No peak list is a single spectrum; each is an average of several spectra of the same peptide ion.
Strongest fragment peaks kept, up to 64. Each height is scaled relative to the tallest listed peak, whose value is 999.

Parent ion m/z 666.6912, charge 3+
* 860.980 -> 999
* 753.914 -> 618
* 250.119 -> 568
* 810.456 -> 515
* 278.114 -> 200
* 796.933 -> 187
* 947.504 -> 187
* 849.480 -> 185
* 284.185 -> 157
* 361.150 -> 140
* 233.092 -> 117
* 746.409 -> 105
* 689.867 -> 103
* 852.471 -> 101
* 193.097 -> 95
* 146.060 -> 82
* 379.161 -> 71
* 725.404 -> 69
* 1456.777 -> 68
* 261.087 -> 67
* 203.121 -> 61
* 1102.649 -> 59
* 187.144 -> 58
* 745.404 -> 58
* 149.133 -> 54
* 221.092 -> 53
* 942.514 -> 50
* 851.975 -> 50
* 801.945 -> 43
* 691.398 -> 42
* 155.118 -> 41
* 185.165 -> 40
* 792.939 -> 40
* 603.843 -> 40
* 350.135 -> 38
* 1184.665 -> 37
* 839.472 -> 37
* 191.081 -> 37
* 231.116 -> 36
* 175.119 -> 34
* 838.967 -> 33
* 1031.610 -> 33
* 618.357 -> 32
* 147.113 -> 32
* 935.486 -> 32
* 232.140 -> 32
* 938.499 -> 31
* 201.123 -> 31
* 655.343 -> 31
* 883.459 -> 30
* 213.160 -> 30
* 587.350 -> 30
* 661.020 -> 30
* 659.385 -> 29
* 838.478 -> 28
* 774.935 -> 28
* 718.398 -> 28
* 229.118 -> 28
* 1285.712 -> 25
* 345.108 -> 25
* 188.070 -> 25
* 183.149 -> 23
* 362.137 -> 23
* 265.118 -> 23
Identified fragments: y1 +K (147.11), y10(2+) (618.36), y12(2+) +DV (725.40), y13(2+) +G (753.91), y14(2+) +I (810.46), y15(2+) +T (860.98), y16(2+) +Y (942.51), b2 +NY (278.11), b3 +T (379.16), y13-NH3(2+) (745.40), y14-NH3(2+) (801.95), y15-H2O(2+) (851.98), y15-NH3(2+) (852.47), b2-NH3 (261.09), b3-H2O (361.15), b3-NH3 (362.14), a2 (250.12), precursor-NH3(3+) (661.02), internal VI-CO (185.17), internal VI (213.16), internal YT (265.12)
Rank 1: NYTIGDVIARYQRMLGK (confidence 0.99)
PTMs: none; Monoisotopic mass: 1997.0517 Da; Backbone bonds with an ion: 7 of 16; Source protein: Leucine--tRNA ligase (leuS, P07813); Residues the ladder does not order: D6-V7, I8-G16

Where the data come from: The analysed material came from Escherichia coli. Fragmented by HCD.